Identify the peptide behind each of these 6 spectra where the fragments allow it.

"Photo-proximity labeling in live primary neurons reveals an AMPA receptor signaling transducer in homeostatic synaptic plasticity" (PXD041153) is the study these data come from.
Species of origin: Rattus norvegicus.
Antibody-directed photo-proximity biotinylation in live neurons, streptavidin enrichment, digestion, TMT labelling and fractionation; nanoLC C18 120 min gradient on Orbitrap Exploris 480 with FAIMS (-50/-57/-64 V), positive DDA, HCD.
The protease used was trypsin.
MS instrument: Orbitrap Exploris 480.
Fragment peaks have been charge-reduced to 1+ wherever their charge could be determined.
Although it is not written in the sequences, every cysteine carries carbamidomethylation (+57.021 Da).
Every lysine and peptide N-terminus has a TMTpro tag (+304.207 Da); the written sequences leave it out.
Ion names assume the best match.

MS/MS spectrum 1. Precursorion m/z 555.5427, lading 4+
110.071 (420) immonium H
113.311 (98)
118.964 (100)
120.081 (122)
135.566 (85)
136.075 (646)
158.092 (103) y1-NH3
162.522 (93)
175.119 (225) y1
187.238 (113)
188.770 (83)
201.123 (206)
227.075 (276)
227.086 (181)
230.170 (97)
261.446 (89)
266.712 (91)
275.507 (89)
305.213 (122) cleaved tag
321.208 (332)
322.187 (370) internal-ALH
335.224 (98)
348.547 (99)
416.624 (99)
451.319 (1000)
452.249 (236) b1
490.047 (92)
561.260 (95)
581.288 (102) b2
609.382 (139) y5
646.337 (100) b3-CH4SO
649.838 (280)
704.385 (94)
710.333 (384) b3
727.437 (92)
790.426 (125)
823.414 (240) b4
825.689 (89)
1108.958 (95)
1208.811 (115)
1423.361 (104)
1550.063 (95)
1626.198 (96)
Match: M[+15.9949]EEIVEGCTGALHILAR
Assignment confidence: very likely, 85%
Measured neutral mass: 2218.142 Da; Order not shown by the fragments: V5-L12, H13-A16

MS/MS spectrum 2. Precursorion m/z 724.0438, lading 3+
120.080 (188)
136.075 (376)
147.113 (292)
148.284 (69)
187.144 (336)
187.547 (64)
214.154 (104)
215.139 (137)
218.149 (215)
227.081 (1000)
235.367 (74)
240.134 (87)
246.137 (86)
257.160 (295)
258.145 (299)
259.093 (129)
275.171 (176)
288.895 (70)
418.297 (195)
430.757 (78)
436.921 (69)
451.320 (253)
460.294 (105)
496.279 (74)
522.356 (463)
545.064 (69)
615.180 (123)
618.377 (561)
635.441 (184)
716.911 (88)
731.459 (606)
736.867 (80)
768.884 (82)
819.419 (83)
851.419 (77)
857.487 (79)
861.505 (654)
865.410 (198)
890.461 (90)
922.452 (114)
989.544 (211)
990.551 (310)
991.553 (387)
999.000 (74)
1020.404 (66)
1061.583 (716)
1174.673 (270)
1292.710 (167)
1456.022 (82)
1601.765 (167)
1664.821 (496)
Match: unassigned
Measured neutral mass: 2169.110 Da

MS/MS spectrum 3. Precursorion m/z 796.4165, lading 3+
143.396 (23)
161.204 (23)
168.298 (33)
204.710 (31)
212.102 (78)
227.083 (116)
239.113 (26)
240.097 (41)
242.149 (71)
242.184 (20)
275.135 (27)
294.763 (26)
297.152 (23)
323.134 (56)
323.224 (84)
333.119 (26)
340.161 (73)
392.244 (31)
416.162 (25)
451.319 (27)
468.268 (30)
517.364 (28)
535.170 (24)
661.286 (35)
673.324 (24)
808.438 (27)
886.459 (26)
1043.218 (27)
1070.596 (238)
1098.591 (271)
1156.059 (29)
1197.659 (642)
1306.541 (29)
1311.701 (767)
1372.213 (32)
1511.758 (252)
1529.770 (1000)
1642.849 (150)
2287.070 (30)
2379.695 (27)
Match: no peptide assigned
Measured neutral mass: 2386.228 Da

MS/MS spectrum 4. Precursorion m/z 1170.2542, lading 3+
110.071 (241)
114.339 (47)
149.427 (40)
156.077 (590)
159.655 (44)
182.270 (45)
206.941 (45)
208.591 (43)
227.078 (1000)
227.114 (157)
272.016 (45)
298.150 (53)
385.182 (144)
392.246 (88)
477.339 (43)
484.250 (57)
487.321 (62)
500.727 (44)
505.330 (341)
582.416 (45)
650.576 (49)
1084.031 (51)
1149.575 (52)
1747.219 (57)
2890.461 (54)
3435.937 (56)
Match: no confident match
Measured neutral mass: 3507.741 Da

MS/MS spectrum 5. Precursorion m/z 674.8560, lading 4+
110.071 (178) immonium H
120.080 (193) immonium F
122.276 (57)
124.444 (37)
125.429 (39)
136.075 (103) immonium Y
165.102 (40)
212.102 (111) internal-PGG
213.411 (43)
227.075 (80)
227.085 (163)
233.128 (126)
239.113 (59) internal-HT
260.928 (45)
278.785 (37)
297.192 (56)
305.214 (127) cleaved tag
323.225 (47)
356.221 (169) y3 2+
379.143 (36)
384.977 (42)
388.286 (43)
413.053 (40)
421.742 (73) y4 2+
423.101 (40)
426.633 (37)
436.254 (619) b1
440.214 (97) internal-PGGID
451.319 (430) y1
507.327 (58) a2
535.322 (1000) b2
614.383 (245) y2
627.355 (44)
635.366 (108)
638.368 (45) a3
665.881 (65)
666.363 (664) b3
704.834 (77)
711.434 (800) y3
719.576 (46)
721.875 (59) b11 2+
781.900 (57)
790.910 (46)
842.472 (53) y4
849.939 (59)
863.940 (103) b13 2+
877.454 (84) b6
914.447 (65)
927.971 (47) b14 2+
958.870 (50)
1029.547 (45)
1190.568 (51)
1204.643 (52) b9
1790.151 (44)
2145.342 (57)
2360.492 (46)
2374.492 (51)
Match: MVMPGGIDVHTHFQMPYK
Assignment confidence: near certain, 99%
Protein's organism: Rattus norvegicus; Measured neutral mass: 2695.395 Da; Order not shown by the fragments: P4-G6, I7-V9, H10-T11, H12-F13

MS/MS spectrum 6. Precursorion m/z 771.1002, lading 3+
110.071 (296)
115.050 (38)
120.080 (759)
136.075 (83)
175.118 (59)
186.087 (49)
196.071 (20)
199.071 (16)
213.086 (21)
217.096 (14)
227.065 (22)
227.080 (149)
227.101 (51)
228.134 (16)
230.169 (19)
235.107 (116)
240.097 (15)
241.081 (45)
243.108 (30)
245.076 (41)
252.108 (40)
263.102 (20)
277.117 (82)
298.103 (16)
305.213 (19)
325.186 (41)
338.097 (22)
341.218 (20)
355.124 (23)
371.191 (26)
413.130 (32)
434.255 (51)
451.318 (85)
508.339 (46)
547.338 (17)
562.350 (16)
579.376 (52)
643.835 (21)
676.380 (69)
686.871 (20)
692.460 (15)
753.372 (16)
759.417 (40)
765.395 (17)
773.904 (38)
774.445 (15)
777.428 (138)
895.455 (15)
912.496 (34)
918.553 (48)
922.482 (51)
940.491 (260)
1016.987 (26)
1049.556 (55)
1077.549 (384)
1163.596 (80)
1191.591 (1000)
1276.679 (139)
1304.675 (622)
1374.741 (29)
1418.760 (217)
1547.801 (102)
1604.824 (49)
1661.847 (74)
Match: no peptide assigned
Measured neutral mass: 2310.279 Da